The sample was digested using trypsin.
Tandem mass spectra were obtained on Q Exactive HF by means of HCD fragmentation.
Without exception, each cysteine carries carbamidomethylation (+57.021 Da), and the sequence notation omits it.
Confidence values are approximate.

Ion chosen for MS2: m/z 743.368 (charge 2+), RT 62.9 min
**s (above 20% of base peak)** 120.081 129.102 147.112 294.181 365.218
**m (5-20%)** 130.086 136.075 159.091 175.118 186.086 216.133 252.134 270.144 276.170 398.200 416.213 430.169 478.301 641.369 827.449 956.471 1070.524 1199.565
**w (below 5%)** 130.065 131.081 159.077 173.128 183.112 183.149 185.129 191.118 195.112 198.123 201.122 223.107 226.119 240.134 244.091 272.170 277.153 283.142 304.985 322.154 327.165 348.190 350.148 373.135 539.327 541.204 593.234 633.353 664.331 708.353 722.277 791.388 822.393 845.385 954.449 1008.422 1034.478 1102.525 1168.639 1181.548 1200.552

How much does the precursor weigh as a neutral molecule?
First m/z − 1.00728, then × 2: 1484.721 Da.

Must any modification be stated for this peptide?
Modifications to report: none.

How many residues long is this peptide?
12 residues.

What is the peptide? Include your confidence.
1. ASKENEWYLAFK: 99%

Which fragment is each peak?
147.11  y1
294.18  y2
365.22  y3
478.30  y4
641.37  y5
827.45  y6
956.47  y7
1070.52  y8
1199.57  y9
664.33  y10++
159.08  b2
416.21  b4
845.39  b7
129.10  y1-H2O
130.09  y1-NH3
276.17  y2-H2O
277.15  y2-NH3
348.19  y3-NH3
1181.55  y9-H2O
270.14  b3-NH3
398.20  b4-H2O
131.08  a2
185.13  LA internal
198.12  SK-H2O internal
216.13  SK internal
244.09  EN internal
322.15  WY-CO internal
350.15  WY internal
373.14  ENE internal
430.17  NEW internal
593.23  NEWY internal
120.08  imm. F
136.08  imm. Y
159.09  imm. W

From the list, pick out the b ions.
b2, b4 and b7.